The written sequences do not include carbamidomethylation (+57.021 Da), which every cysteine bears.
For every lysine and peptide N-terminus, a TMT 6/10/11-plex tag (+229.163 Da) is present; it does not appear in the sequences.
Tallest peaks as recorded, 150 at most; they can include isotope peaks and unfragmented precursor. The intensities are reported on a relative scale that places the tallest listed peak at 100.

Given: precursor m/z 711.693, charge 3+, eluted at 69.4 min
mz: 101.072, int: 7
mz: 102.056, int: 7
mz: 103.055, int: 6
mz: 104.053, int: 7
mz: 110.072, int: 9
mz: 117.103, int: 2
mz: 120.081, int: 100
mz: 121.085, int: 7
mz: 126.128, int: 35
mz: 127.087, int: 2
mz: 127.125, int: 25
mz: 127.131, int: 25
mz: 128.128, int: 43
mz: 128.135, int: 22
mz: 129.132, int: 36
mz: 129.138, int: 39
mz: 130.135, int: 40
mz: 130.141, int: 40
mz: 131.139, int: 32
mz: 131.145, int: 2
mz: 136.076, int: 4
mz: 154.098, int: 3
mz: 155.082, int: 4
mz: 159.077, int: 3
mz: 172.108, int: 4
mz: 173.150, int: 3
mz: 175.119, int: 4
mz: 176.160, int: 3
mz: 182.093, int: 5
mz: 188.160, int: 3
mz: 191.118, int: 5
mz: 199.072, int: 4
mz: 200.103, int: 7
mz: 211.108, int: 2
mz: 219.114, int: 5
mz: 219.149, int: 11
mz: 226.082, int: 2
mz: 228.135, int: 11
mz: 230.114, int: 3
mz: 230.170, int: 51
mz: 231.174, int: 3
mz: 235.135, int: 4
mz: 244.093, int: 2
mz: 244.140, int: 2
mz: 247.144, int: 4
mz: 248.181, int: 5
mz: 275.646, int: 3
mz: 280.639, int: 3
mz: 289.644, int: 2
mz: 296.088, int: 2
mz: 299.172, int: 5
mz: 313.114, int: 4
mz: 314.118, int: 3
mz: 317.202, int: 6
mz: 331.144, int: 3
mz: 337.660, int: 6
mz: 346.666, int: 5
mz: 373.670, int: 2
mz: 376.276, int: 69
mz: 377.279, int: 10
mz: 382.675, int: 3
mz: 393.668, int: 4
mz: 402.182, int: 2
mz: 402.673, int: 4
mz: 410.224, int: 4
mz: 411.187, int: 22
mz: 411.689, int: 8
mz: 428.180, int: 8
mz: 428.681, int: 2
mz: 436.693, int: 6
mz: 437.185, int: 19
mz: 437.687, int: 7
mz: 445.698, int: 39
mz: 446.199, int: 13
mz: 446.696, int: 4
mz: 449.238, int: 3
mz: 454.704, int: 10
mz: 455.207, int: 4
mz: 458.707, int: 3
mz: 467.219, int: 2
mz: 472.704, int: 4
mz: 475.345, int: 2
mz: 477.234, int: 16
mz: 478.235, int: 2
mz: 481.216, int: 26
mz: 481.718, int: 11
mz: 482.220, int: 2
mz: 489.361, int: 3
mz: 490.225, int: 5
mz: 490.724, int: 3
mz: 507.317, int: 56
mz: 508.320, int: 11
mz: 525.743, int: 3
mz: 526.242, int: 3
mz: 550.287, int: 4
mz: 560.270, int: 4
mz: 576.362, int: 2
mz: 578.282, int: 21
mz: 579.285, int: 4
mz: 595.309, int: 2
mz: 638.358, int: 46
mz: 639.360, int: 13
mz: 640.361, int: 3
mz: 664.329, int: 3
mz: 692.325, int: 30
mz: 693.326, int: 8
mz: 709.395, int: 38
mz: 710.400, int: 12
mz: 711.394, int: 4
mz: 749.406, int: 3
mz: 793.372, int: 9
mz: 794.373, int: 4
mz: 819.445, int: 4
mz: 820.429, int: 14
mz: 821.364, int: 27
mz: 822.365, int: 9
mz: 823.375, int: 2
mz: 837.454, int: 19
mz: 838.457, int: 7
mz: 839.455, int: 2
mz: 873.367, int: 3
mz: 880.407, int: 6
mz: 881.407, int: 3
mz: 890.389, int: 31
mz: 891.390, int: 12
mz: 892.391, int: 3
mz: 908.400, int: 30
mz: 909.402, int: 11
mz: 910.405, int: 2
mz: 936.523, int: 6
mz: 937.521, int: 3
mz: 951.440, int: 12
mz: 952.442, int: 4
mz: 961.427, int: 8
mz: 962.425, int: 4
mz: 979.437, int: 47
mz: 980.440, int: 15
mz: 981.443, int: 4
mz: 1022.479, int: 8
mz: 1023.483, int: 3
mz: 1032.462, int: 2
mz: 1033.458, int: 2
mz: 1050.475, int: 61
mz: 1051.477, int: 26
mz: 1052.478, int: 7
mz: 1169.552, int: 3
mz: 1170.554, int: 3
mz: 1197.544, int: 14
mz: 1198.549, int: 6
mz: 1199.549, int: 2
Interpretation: SCTNESAAFVQAMMK
Estimated confidence: very high, 99%
Modifications: only the fixed ones | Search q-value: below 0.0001 | Protein: Carnitine O-palmitoyltransferase 1, muscle isoform (Cpt1b, Q924X2) | Position in protein: 607-621 | Organism: Mus musculus
Fragment ions: y(1) 376.276 | y(2) 507.317 | y(3) 638.358 | y(4) 709.395 | y(5) 837.454 | y(6) 936.523 | b(1) 317.202 | b(2) 477.234 | b(3) 578.282 | b(4) 692.325 | b(5) 821.364 | b(6) 908.400 | b(7) 979.437 | b(8) 1050.475 | b(9) 1197.544 | y(5)-NH3 820.429 | b(3)-H2O 560.270 | b(6)-H2O 890.389 | b(7)-H2O 961.427 | b(8)-H2O 1032.462 | a(2) 449.238 | a(3) 550.287 | a(4) 664.329 | a(5) 793.372 | a(6) 880.407 | a(7) 951.440 | a(8) 1022.479 | a(9) 1169.552 | internal SA 159.077 | internal QA-CO 172.108 | internal AF-CO 191.118 | internal QA 200.103 | internal AF 219.114 | internal FV-CO 219.149 | internal NE-H2O 226.082 | internal VQ 228.135 | internal SAA 230.114 | internal NE 244.093 | internal FV 247.144 | internal VQA 299.172 | internal QAM 331.144 | Imm-Q 101.072 | Imm-E 102.056 | Imm-M 104.053 | Imm-F 120.081 | tag ion 230.170 | reporter ion 126.128 | reporter ion 127.125 | reporter ion 127.131 | reporter ion 128.128 | reporter ion 128.135 | reporter ion 129.132 | reporter ion 129.138 | reporter ion 130.135 | reporter ion 130.141 | reporter ion 131.139 | reporter ion 131.145 | Imm-F 13C 121.085 | tag ion 13C 231.174 | y(1) 13C 377.279 | b(2) 13C 478.235 | y(2) 13C 508.320 | b(3) 13C 579.285 | y(3) 13C 639.360 | y(3) 13C2 640.361 | b(4) 13C 693.326 | y(4) 13C 710.400 | a(5) 13C 794.373 | b(5) 13C 822.365 | b(5) 13C2 823.375 | y(5) 13C 838.457 | y(5) 13C2 839.455 | a(6) 13C 881.407 | b(6)-H2O 13C 891.390 | b(6)-H2O 13C2 892.391 | b(6) 13C 909.402 | b(6) 13C2 910.405 | y(6) 13C 937.521 | a(7) 13C 952.442 | b(7)-H2O 13C 962.425 | b(7) 13C 980.440 | b(7) 13C2 981.443 | a(8) 13C 1023.483 | b(8)-H2O 13C 1033.458 | b(8) 13C 1051.477 | b(8) 13C2 1052.478 | a(9) 13C 1170.554 | b(9) 13C 1198.549 | b(9) 13C2 1199.549

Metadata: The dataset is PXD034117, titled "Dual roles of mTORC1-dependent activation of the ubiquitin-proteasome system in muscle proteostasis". The sample originates from Mus musculus. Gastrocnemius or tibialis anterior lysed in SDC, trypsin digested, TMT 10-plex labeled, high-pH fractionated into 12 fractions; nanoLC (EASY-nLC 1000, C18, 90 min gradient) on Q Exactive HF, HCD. Conditions of this sample: material: skeletal muscle. The peptides come from proteins digested with trypsin. Measurements were performed with Q Exactive HF as the instrument.